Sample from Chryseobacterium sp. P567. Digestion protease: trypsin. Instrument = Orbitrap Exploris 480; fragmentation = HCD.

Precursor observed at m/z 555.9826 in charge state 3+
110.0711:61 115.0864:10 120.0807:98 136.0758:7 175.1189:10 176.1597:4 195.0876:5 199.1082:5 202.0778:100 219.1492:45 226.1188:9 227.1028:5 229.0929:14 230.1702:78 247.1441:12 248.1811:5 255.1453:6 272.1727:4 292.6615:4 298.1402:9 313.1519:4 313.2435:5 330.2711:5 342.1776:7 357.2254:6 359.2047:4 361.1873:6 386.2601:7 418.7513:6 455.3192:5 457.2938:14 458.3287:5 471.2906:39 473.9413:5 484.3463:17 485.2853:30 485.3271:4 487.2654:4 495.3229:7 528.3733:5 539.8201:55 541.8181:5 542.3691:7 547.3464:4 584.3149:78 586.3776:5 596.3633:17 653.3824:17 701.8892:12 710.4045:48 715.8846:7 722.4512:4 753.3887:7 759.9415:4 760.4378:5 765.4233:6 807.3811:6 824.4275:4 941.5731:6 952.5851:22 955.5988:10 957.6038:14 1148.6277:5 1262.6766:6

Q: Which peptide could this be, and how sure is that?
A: FVNNLHK[+229.1629]PQSPR (99%)

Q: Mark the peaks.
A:
| m/z | ion |
|---|---|
| 110.07 | imm. H |
| 120.08 | imm. F |
| 175.12 | y1 |
| 219.15 | a2 |
| 226.12 | PQ internal |
| 229.09 | NN internal |
| 230.17 | tag ion |
| 247.14 | b2 |
| 255.15 | y2-NH3 |
| 272.17 | y2 |
| 292.66 | y5²⁺ |
| 313.15 | PQS internal |
| 342.18 | y3-NH3 |
| 359.20 | y3 |
| 361.19 | b3 |
| 455.32 | K[+229.1629]P internal |
| 471.29 | y6²⁺ |
| 473.94 | y10³⁺ |
| 487.27 | y4 |
| 495.32 | HK[+229.1629] internal |
| 539.82 | y7²⁺ |
| 541.82 | b7²⁺ |
| 584.31 | y5 |
| 596.36 | y8²⁺ |
| 653.38 | y9²⁺ |
| 701.89 | y10-NH3²⁺ |
| 710.40 | y10²⁺ |
| 722.45 | NLHK[+229.1629] internal |
| 759.94 | y11²⁺ |
| 760.44 | y11²⁺ M+1 |
| 941.57 | y6 |